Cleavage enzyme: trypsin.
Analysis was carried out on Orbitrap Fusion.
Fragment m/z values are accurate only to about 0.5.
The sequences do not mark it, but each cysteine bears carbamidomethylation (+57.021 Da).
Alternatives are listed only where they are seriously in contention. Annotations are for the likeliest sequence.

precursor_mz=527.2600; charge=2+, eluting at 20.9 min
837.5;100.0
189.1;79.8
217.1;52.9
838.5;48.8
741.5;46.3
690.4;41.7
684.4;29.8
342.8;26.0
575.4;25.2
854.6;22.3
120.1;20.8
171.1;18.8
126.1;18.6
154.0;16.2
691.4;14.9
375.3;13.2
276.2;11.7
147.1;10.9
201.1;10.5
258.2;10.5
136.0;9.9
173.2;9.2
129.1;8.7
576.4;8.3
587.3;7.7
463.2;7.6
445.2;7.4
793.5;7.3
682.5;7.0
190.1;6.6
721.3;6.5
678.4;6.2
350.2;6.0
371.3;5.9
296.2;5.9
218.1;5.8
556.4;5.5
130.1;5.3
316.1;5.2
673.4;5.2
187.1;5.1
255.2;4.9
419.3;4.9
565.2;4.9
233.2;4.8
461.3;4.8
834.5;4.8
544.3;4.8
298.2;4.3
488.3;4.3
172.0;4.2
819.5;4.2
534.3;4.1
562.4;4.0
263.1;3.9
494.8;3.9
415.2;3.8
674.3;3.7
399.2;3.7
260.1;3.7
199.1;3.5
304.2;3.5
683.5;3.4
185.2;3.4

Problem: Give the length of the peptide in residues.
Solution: Peptide length = 9 residues.

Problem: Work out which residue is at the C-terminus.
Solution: K (lysine).

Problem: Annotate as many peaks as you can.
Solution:
837.5 y7
189.1 a2
217.1 b2
838.5 y7+i
690.4 y6
575.4 y5
120.1 imm F
691.4 y6+i
375.3 y3
276.2 y2
147.1 y1
258.2 y2-H2O
129.1 y1-H2O
576.4 y5+i
673.4 y6-NH3
419.3 y7²⁺
461.3 b4-H2O
488.3 y4
819.5 y7-H2O
199.1 b2-H2O

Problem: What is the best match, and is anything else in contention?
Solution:
1. SEFDSLVEK (confident)

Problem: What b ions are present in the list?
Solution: b2.